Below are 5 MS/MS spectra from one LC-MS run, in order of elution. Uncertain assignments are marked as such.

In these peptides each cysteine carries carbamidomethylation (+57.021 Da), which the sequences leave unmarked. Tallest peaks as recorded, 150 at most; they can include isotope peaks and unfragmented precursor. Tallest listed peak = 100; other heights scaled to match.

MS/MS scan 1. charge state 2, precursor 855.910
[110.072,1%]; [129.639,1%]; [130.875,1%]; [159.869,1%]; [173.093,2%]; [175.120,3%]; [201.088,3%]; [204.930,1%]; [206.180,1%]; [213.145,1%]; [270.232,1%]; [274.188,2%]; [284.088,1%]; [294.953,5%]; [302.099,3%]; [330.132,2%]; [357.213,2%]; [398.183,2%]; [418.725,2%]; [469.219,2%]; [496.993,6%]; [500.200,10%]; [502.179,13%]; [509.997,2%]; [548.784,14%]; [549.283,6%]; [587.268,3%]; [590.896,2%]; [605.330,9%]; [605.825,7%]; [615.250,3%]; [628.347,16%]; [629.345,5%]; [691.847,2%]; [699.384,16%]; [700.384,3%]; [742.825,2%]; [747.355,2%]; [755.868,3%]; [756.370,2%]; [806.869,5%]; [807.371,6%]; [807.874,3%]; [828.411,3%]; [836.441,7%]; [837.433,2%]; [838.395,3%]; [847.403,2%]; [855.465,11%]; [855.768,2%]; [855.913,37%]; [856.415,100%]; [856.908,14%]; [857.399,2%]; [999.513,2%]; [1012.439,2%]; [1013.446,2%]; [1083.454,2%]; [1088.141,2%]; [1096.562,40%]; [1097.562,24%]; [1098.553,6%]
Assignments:
175.120  y1
274.188  y2
628.347  y5
699.384  y6
836.441  y7
418.725  y7(2+)
999.513  y8
1096.562  y9
548.784  y9(2+)
605.330  y10(2+)
755.868  y13(2+)
201.088  b2
330.132  b3
502.179  b5
1012.439  b9
747.355  y13-NH3(2+)
173.093  a2
847.403  prec-NH3(2+)
855.913  prec(2+)
284.088  internal EGD-H2O
302.099  internal EGD
398.183  internal PYH
469.219  internal PYHA
110.072  H immonium
549.283  y9(2+)+i
629.345  y5+i
700.384  y6+i
756.370  y13(2+)+i
1013.446  b9+i
1097.562  y9+i
Putative peptide: AEEGDIPYHAPQQ[+0.9840]VR (prob. 55%); alternatively AEEGDIPYHAPQ[+0.9840]QVR (prob. 45%)
The peaks do not settle the modification site.

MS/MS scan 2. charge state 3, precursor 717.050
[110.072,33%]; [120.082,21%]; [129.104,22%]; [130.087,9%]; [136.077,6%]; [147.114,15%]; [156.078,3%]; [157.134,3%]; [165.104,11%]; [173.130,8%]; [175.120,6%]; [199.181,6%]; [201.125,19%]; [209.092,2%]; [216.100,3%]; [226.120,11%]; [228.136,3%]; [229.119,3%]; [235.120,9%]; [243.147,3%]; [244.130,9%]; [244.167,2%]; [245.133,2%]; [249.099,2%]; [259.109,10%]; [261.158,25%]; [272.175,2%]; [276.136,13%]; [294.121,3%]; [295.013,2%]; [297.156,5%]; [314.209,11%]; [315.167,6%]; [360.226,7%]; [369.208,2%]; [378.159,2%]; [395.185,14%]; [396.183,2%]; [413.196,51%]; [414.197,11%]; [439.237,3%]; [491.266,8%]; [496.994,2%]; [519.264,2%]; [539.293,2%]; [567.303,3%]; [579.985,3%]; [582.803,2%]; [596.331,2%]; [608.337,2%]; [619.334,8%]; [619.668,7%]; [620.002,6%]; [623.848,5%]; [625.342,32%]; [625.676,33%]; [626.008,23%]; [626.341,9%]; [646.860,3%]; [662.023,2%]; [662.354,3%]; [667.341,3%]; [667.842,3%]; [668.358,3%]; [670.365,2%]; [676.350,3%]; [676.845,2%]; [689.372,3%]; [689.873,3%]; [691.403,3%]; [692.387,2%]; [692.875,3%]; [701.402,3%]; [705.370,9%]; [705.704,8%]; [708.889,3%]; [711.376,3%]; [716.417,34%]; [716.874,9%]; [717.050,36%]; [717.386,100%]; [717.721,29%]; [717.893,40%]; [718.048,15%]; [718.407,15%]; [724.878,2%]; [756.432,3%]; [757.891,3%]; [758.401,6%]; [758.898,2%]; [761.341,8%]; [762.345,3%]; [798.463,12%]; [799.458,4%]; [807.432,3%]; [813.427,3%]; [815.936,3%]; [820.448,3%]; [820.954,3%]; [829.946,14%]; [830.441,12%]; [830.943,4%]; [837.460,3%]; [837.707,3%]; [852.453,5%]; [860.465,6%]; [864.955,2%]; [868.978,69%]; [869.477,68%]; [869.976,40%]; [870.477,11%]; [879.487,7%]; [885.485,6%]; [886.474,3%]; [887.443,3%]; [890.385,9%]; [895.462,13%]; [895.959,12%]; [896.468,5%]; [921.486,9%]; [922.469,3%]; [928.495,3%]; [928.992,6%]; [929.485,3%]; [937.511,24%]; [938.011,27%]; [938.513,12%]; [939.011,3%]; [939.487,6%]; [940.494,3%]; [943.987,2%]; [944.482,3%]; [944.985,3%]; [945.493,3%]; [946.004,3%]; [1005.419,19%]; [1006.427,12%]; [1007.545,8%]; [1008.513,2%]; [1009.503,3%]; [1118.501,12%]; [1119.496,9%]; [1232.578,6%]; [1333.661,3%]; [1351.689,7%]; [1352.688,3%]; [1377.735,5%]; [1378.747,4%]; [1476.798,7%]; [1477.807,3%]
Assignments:
147.114  y1
261.158  y2
360.226  y3
491.266  y4
701.402  y6
798.463  y7
885.485  y8
691.403  y12(2+)
820.448  y14(2+)
868.978  y15(2+)
937.511  y16(2+)
625.342  y16(3+)
276.136  b2
413.196  b3
1351.689  b11
676.350  b11(2+)
724.878  b12(2+)
829.946  b14(2+)
895.462  b15(2+)
944.985  b16(2+)
129.104  y1-H2O
130.087  y1-NH3
243.147  y2-H2O
244.130  y2-NH3
860.465  y15-NH3(2+)
928.495  y16-H2O(2+)
928.992  y16-NH3(2+)
259.109  b2-NH3
395.185  b3-H2O
1333.661  b11-H2O
667.341  b11-H2O(2+)
886.474  b15-H2O(2+)
711.376  prec-NH3(3+)
717.050  prec(3+)
173.130  internal LS-CO
201.125  internal LS
235.120  internal HP
245.133  internal IM
314.209  internal LLS
439.237  internal PPIM
110.072  H immonium
120.082  F immonium
414.197  b3+i
625.676  y16(3+)+i
626.008  y16(3+)+2i
626.341  y16(3+)+3i
667.842  b11-H2O(2+)+i
676.845  b11(2+)+i
820.954  y14(2+)+i
830.441  b14(2+)+i
830.943  b14(2+)+2i
869.477  y15(2+)+i
869.976  y15(2+)+2i
870.477  y15(2+)+3i
895.959  b15(2+)+i
896.468  b15(2+)+2i
929.485  y16-NH3(2+)+i
938.011  y16(2+)+i
938.513  y16(2+)+2i
939.011  y16(2+)+3i
945.493  b16(2+)+i
1352.688  b11+i
Putative peptide: FQHPEENRLLSPPIMVNK (prob. 99%)
Share of listed intensity explained: 58%; Stretches of unproven order: F1-Q2, N7-L10, P13-I14

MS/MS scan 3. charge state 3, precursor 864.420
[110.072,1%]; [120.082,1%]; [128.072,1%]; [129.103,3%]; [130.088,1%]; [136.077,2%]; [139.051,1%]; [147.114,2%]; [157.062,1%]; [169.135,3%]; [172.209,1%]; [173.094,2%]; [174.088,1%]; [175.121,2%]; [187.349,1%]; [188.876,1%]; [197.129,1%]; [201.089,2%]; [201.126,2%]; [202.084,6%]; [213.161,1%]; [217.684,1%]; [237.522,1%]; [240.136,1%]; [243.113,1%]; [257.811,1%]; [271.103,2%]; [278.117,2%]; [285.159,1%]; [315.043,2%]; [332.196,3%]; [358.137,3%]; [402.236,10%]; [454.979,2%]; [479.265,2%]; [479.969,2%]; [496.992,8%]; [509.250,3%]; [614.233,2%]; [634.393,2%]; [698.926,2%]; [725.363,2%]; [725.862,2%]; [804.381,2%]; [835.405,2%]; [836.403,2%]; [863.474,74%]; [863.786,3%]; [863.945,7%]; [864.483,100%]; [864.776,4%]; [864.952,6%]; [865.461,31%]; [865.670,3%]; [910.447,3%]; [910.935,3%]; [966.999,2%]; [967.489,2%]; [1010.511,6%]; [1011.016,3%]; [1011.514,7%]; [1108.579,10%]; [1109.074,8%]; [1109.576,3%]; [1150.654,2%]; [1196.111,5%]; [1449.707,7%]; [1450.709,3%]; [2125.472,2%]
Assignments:
147.114  y1
402.236  y4
1449.707  y13
725.363  y13(2+)
910.447  y17(2+)
966.999  y18(2+)
1010.511  y19(2+)
1108.579  y21(2+)
202.084  b2
129.103  y1-H2O
130.088  y1-NH3
201.126  y2-NH3
271.103  b3-H2O
358.137  b4-H2O
174.088  a2
169.135  internal PV-CO
197.129  internal PV
136.077  Y immonium
725.862  y13(2+)+i
1011.016  y19(2+)+i
1011.514  y19(2+)+2i
1109.074  y21(2+)+i
1109.576  y21(2+)+2i
1450.709  y13+i
Putative peptide: NSSSPVSLDAALPESSNVYRDPSAK (prob. 90%)
Share of listed intensity explained: 23%; Stretches of unproven order: N1-S2, P5-V6, D9-L12, P13-D21, P22-A24

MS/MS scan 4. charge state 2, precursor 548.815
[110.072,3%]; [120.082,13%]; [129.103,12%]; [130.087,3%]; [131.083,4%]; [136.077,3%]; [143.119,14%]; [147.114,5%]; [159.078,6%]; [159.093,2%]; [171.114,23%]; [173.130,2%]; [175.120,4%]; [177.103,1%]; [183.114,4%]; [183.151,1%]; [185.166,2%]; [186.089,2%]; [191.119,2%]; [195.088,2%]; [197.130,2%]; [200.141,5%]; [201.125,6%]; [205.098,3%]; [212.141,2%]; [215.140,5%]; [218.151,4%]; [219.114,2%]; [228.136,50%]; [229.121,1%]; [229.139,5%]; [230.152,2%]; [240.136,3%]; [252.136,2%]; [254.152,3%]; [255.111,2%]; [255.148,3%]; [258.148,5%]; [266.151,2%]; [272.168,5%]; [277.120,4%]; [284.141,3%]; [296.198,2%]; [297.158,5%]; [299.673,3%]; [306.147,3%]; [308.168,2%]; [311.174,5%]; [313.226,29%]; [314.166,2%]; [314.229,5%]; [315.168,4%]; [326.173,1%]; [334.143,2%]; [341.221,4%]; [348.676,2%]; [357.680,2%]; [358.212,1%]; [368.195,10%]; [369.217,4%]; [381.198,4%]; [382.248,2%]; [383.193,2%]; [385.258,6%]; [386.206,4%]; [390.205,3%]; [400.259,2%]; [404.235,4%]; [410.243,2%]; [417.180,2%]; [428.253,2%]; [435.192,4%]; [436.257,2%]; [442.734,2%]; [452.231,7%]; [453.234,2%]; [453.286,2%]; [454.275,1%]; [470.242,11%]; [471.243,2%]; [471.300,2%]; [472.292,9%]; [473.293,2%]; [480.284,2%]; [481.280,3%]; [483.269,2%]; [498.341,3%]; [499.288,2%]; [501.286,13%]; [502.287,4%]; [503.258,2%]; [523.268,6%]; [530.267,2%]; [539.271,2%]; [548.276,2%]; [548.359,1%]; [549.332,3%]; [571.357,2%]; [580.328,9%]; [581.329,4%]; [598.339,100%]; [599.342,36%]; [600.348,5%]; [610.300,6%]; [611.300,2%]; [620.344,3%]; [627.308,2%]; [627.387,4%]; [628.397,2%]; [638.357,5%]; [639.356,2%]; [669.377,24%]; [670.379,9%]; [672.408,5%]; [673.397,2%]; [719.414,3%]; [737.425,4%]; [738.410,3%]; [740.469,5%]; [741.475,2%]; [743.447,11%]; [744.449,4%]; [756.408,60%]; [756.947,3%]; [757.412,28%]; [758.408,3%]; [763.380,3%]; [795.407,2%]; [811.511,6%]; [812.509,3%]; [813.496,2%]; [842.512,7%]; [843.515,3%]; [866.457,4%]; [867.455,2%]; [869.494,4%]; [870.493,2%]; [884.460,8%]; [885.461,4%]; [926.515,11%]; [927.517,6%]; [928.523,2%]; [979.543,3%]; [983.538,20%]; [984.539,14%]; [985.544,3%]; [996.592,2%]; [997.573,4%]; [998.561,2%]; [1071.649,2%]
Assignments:
147.114  y1
218.151  y2
404.235  y3
501.286  y4
598.339  y5
299.673  y5(2+)
669.377  y6
756.408  y7
869.494  y8
926.515  y9
983.538  y10
171.114  b2
228.136  b3
341.221  b4
428.253  b5
499.288  b6
129.103  y1-H2O
130.087  y1-NH3
201.125  y2-NH3
483.269  y10-H2O(2+)
410.243  b5-H2O
481.280  b6-H2O
143.119  a2
200.141  a3
313.226  a4
400.259  a5
131.083  internal SA-CO
159.078  internal SA
240.136  internal GLS-H2O
258.148  internal GLS
266.151  internal APP
284.141  internal PW
315.168  internal GGLS
369.217  internal LSAP
381.198  internal PPW
452.231  internal APPW
159.093  W immonium
229.139  b3+i
314.229  a4+i
453.234  internal APPW+i
502.287  y4+i
599.342  y5+i
600.348  y5+2i
670.379  y6+i
757.412  y7+i
870.493  y8+i
927.517  y9+i
928.523  y9+2i
984.539  y10+i
985.544  y10+2i
Putative peptide: LGGLSAPPWAK (prob. 99%)
Share of listed intensity explained: 63%; Stretches of unproven order: none

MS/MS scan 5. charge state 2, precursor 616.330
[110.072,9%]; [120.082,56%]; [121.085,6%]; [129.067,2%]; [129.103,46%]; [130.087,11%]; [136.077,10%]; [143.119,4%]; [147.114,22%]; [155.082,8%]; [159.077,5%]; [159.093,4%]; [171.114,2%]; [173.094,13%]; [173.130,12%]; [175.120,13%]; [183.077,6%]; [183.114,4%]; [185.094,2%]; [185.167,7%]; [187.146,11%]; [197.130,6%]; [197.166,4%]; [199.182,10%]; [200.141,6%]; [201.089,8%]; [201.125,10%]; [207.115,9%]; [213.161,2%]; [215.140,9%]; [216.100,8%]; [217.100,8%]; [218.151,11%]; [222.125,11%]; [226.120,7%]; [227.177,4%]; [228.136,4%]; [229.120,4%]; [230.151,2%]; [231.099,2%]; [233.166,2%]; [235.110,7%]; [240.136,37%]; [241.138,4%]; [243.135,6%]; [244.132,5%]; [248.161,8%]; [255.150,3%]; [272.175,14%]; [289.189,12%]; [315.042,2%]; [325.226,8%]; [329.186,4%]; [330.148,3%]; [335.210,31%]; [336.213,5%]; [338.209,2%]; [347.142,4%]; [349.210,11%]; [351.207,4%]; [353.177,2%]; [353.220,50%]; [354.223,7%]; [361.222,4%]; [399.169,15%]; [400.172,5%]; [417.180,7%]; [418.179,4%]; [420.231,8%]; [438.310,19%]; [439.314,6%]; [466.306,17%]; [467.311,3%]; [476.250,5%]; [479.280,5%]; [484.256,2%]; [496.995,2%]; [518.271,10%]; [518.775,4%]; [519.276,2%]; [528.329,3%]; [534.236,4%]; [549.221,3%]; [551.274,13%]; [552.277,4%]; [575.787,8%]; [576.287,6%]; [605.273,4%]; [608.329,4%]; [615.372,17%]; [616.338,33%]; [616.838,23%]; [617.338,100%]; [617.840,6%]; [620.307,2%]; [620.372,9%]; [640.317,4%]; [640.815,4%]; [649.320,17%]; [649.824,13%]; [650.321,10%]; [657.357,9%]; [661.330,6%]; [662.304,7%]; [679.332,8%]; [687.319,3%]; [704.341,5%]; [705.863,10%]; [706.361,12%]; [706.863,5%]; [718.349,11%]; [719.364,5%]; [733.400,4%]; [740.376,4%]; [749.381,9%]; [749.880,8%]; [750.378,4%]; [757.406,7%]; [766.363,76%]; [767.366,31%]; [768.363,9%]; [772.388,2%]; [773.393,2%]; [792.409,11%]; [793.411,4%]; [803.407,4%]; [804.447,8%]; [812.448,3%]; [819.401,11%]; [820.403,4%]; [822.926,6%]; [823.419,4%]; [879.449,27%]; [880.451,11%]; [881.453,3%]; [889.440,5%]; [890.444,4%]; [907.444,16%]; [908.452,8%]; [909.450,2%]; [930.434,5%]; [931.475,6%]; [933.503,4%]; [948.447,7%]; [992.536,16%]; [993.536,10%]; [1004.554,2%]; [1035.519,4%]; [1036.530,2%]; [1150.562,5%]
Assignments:
147.114  y1
218.151  y2
289.189  y3
420.231  y4
551.274  y5
679.332  y6
766.363  y7
879.449  y8
992.536  y9
240.136  b2
353.220  b3
466.306  b4
129.103  y1-H2O
130.087  y1-NH3
200.141  y2-H2O
201.125  y2-NH3
662.304  y6-NH3
222.125  b2-H2O
335.210  b3-H2O
325.226  a3
438.310  a4
616.338  prec(2+)
329.186  internal ISQ
347.142  internal SQM
241.138  b2+i
336.213  b3-H2O+i
354.223  b3+i
439.314  a4+i
467.311  b4+i
552.277  y5+i
616.838  prec(2+)+i
767.366  y7+i
768.363  y7+2i
880.451  y8+i
881.453  y8+2i
993.536  y9+i
Putative peptide: [-17.0265]-QKLISQMMAAK (prob. 90%)
Share of listed intensity explained: 42%; Stretches of unproven order: Q1-K2

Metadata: The sample originates from Homo sapiens. Cleavage enzyme: trypsin. Precursors were fragmented using HCD.